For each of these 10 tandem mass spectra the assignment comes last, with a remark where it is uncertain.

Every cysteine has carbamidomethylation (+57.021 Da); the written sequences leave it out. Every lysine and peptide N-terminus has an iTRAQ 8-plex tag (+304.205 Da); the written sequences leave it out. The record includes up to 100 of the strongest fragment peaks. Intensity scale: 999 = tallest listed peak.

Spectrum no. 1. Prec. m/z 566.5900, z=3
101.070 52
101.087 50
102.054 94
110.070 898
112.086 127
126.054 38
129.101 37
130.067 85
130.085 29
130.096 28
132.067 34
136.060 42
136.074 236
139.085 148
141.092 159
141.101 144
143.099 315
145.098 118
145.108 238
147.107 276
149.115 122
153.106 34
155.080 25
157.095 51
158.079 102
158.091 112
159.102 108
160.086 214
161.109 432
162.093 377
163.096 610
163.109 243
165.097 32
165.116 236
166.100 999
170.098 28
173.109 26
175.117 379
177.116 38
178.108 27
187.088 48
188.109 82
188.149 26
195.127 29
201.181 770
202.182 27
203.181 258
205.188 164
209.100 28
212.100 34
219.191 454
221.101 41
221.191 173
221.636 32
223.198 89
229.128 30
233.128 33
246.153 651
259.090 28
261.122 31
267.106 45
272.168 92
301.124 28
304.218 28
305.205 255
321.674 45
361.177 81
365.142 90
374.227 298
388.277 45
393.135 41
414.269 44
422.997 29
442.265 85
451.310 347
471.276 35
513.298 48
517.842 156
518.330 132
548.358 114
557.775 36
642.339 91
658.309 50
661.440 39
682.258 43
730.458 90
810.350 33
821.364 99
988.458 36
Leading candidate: HAEHYS(ph)LDDAR - more likely than not, 80% / HAEHY(ph)SLDDAR - less likely, 15%
These differ only in where the modification sits.
Ions assigned, assuming the first:
- y1, 175.117
- y2, 246.153
- y3, 361.177
- b1, 442.265
- b1++, 221.636
- b2, 513.298
- b3, 642.339
- b3++, 321.674
- y1-NH3, 158.091
- y2-NH3, 229.128
- y6-H3PO4, 658.309
- y7-H3PO4, 821.364
- a1, 414.269
- E immonium, 102.054
- H immonium, 110.070
- R-NH3 immonium, 112.086
- Y immonium, 136.074
- cleaved tag, 305.205

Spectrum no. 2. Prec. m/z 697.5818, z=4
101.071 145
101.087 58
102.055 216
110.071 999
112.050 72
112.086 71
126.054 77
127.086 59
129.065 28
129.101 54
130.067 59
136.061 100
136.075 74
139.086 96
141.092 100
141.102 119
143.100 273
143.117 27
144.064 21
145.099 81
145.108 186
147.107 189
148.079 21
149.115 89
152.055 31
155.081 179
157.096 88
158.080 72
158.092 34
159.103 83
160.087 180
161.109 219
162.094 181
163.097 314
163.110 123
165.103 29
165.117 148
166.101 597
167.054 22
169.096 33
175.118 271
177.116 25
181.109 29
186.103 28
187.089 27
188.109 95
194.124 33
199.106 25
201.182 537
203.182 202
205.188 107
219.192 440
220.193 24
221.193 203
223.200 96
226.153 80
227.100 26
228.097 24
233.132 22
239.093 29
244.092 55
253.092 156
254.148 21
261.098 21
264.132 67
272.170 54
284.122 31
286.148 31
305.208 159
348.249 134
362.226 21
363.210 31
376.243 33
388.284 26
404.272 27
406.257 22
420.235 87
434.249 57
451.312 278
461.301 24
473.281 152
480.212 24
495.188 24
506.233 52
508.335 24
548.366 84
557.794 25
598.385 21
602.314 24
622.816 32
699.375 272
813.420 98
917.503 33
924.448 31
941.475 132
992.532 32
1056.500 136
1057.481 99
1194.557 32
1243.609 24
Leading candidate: RGLGGGDGS(ph)AEPGVHDQNPEGLQR - highly likely, 90%
Ions assigned:
- y1, 175.118
- y4, 473.281
- y6, 699.375
- y7, 813.420
- y8, 941.475
- y9, 1056.500
- b7, 917.503
- y1-NH3, 158.092
- y2-NH3, 286.148
- y8-NH3, 924.448
- b10-H2O, 1194.557
- b10-H3PO4++, 557.794
- internal-PGV, 254.148
- internal-EPG, 284.122
- internal-HDQN, 495.188
- internal-PGVHD, 506.233
- Q immonium, 101.071
- E immonium, 102.055
- H immonium, 110.071
- R-NH3 immonium, 112.086

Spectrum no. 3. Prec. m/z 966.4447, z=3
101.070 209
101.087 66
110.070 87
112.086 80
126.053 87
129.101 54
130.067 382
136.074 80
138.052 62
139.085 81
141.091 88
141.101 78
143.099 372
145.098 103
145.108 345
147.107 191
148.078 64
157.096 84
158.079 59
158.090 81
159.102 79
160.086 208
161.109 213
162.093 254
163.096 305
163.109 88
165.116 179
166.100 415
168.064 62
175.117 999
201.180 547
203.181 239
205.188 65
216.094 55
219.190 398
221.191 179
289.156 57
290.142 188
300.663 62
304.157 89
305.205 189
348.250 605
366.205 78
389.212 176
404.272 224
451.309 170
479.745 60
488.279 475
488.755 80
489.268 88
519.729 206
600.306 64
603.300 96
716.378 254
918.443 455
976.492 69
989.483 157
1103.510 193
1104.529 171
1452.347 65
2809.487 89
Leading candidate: RSS(ph)NASSIQSGSTM(ox)NASDLDVVDR - about even, 40% / RS(ph)SNASSIQSGSTM(ox)NASDLDVVDR - less likely, 35% / RSSNASS(ph)IQSGSTM(ox)NASDLDVVDR - less likely, 5% / RSSNAS(ph)SIQSGSTM(ox)NASDLDVVDR - less likely, 5%
These differ only in where the modification sits.
Ions assigned, assuming the first:
- y1, 175.117
- y2, 290.142
- y3, 389.212
- y4, 488.279
- y5, 603.300
- y6, 716.378
- y8, 918.443
- y9, 989.483
- y10, 1103.510
- y1-NH3, 158.090
- b4-H3PO4++, 366.205
- b7-H3PO4, 976.492
- b7-H3PO4++, 488.755
- Q immonium, 101.070
- R-NH3 immonium, 112.086

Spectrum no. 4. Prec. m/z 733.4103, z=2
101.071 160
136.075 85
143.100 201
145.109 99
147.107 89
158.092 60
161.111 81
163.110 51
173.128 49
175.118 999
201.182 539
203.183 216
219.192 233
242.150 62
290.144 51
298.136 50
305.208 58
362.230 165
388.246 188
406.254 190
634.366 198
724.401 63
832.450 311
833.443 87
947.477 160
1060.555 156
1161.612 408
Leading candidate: TIDSLQLTDR - almost certain, 99%
Ions assigned:
- y1, 175.118
- y2, 290.144
- y7, 832.450
- y8, 947.477
- y9, 1060.555
- b1, 406.254
- b3, 634.366
- y1-NH3, 158.092
- prec-H2O++, 724.401
- internal-LQ, 242.150
- Q immonium, 101.071

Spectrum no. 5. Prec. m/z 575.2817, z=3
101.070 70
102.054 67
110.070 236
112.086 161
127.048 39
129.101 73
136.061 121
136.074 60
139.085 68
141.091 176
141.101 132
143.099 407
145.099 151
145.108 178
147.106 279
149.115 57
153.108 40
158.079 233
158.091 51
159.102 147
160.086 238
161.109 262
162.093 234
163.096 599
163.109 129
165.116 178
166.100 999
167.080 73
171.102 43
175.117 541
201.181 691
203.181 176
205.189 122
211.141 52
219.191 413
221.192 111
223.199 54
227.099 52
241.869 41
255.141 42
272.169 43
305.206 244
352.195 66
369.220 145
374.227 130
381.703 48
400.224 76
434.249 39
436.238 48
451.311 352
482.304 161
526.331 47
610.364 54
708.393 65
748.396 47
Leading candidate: RGEDSS(ph)PELPPR - about even, 45% / RGEDS(ph)SPELPPR - about even, 40%
These differ only in where the modification sits.
Ions assigned, assuming the first:
- y1, 175.117
- y2, 272.169
- y3, 369.220
- y4, 482.304
- y6, 708.393
- b4++, 381.703
- y1-NH3, 158.091
- y2-NH3, 255.141
- y3-NH3, 352.195
- E immonium, 102.054
- R-NH3 immonium, 112.086

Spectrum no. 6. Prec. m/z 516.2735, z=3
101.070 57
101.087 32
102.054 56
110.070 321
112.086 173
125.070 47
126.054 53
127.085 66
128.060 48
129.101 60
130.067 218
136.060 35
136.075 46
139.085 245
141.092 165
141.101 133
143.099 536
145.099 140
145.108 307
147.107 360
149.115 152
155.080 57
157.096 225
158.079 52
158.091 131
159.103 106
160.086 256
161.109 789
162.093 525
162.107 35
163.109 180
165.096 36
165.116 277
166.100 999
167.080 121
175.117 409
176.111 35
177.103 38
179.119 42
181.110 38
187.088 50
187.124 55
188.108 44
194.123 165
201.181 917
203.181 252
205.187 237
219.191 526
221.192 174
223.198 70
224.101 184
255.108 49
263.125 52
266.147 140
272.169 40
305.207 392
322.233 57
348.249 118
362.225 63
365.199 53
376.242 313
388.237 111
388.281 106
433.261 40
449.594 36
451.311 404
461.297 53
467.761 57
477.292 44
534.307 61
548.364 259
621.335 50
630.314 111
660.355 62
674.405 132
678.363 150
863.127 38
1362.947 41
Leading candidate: ATGSGPGS(ph)PK - highly likely, 90%
Ions assigned:
- y1, 451.311
- y2, 548.364
- b1, 376.242
- b2, 477.292
- b3, 534.307
- b5, 678.363
- y4-H3PO4, 674.405
- b5-H2O, 660.355
- a1, 348.249
- cleaved tag, 305.207

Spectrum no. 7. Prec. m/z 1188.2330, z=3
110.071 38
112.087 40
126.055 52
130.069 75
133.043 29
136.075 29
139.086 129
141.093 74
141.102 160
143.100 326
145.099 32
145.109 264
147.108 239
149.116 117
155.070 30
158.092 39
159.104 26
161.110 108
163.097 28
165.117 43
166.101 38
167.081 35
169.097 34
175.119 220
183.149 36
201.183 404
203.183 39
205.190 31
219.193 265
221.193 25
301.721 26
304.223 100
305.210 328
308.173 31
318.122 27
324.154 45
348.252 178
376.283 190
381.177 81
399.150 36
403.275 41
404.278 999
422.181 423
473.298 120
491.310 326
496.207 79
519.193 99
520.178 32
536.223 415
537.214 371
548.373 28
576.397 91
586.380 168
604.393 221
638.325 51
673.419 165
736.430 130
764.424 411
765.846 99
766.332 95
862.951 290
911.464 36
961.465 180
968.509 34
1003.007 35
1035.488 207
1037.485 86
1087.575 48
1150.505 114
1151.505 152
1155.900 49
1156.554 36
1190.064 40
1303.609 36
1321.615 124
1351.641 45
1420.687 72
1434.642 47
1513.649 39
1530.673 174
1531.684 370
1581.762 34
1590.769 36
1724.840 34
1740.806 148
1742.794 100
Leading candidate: VSLCPPEPARTET(ph)PIPPADDALSIDNSCR - more likely than not, 75% / VSLCPPEPART(ph)ETPIPPADDALSIDNSCR - less likely, 15%
These differ only in where the modification sits.
Ions assigned, assuming the first:
- y1, 175.119
- y3, 422.181
- y4, 536.223
- y9, 1035.488
- y10, 1150.505
- y14, 1530.673
- y14++, 765.846
- y16, 1740.806
- b1, 404.278
- b2, 491.310
- b3, 604.393
- b4, 764.424
- b7, 1087.575
- y1-NH3, 158.092
- y2-NH3, 318.122
- y4-NH3, 519.193
- y14-NH3, 1513.649
- b2-H2O, 473.298
- b3-H2O, 586.380
- b13-H3PO4++, 862.951
- b14-H3PO4++, 911.464
- a1, 376.283
- a3, 576.397
- a4, 736.430
- internal-PA-CO, 141.102
- internal-PA, 169.097
- internal-PPE, 324.154
- internal-PPAD, 381.177
- internal-PADD, 399.150
- R-NH3 immonium, 112.087
- C(cam) immonium, 133.043
- cleaved tag, 305.210
- y10 13C, 1151.505

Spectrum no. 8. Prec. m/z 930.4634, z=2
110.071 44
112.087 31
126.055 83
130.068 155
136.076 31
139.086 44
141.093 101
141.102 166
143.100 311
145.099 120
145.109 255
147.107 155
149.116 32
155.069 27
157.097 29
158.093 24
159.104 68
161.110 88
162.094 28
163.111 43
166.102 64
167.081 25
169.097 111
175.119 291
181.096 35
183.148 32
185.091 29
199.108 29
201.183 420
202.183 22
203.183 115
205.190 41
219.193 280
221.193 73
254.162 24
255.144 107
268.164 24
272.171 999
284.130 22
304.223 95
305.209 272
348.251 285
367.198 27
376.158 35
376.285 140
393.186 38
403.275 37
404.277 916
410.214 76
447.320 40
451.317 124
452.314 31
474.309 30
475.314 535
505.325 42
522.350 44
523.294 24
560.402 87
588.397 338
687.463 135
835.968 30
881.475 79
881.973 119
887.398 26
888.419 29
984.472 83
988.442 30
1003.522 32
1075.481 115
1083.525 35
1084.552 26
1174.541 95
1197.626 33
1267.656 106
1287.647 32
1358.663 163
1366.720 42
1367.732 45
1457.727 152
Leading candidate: VAIVSTGSELCS(ph)PR - highly likely, 90%
Ions assigned:
- y1, 175.119
- y2, 272.171
- b1, 404.277
- b2, 475.314
- b3, 588.397
- b4, 687.463
- y1-NH3, 158.093
- y2-NH3, 255.144
- y8-H3PO4, 887.398
- y9-H3PO4, 988.442
- y10-H3PO4, 1075.481
- y11-H3PO4, 1174.541
- y12-H3PO4, 1287.647
- y13-H3PO4, 1358.663
- a1, 376.285
- a2, 447.320
- a3, 560.402
- prec-H3PO4++, 881.475
- R-NH3 immonium, 112.087
- cleaved tag, 305.209
- prec-H3PO4++ 13C, 881.973

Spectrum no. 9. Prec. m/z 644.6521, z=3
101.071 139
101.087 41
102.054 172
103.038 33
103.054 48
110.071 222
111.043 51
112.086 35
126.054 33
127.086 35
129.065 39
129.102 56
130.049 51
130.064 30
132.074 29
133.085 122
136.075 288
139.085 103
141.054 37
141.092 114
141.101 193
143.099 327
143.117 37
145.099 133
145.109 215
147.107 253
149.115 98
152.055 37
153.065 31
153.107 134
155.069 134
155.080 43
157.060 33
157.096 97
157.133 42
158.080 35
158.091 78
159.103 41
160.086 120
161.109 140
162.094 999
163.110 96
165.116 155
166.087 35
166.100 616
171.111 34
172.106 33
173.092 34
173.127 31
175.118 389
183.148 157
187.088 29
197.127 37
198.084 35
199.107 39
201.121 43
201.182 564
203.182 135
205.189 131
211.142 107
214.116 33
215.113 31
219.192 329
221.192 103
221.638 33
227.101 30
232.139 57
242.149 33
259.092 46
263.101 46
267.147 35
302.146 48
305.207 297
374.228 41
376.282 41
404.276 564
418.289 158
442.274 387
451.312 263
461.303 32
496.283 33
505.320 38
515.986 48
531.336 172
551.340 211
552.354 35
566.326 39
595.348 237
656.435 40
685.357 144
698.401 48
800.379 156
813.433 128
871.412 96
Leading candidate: VFFDM(ox)TADNEPLGR - almost certain, 99%
Ions assigned:
- y1, 175.118
- y2, 232.139
- y4, 442.274
- y4++, 221.638
- y6, 685.357
- y7, 800.379
- y8, 871.412
- b1, 404.276
- b2, 551.340
- b3, 698.401
- b4, 813.433
- y1-NH3, 158.091
- y2-NH3, 215.113
- a1, 376.282
- E immonium, 102.054
- R-NH3 immonium, 112.086
- cleaved tag, 305.207

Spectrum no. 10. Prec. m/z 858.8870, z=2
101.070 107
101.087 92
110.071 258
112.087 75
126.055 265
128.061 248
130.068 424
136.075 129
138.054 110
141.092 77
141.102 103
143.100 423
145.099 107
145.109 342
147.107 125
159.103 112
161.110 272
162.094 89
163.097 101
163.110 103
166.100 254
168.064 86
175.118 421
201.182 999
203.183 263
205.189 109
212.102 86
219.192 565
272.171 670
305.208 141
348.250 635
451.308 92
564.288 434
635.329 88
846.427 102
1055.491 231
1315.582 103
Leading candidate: GSDAPNPMGFS(ph)PR - highly likely, 90%
Ions assigned:
- y1, 175.118
- y2, 272.171
- b3, 564.288
- b4, 635.329
- b6, 846.427
- R-NH3 immonium, 112.087

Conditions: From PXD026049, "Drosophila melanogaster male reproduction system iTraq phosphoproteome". Sample source (organism): Drosophila melanogaster. Conditions of this sample: material: male reproductive system (testis, accessory gland, ejaculatory duct, ejaculatory bulb); extract: TiO2 phosphopeptide enrichment; mixed conditions: Wolbachia wMel-infected and uninfected males, 3 replicates each. Peptides were generated by digestion with trypsin. Instrument: Q Exactive HF; fragmentation: HCD.